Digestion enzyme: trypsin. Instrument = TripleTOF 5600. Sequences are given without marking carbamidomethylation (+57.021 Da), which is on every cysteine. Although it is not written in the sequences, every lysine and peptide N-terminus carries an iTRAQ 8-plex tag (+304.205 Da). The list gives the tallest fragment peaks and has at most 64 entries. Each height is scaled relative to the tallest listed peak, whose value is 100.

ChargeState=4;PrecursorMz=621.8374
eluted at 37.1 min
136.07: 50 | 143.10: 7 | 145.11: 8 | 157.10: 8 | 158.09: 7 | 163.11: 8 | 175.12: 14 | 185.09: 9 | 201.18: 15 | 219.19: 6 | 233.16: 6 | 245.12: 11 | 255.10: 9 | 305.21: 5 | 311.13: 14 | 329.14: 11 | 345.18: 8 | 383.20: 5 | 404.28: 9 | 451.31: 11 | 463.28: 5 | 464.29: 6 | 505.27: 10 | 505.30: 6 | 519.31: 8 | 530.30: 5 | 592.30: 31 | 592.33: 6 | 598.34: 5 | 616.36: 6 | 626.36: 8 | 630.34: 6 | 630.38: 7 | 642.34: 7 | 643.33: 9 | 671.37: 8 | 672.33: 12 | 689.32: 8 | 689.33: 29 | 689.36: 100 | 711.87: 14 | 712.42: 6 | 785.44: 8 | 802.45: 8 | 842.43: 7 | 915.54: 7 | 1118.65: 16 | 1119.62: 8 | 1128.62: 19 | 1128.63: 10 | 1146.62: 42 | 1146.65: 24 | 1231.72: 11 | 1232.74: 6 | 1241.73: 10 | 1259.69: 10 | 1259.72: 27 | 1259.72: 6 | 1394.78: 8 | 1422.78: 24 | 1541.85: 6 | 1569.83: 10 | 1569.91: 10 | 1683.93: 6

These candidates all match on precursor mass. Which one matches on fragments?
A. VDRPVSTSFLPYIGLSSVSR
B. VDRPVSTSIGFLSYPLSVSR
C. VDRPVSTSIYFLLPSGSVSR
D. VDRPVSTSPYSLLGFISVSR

Option C: VDRPVSTSIYFLLPSGSVSR. b and y ion matches: 5 for A, 6 for B, 14 for C and 5 for D.

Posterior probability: 99%
Assignments: y(7) (689.36), Imm-Y (136.07), b(19)-H2O^2 (1146.62), y(6) (592.30), b(8) (1146.65), b(10) (1422.78), a(8) (1118.65), y(1) (175.12), y(7)-NH3 (672.33), y(2)-NH3 (245.12), b(8)-H2O (1128.63), y(5) (505.27), b(9)-H2O (1241.73), b(1) (404.28), internal PS (185.09), y(8) (802.45), y(7)^2 (345.18), b(11)^2 (785.44), b(2) (519.31), y(1)-NH3 (158.09), y(9) (915.54), b(9) (1259.72), whole tag (305.21), b(7)^2 (530.30)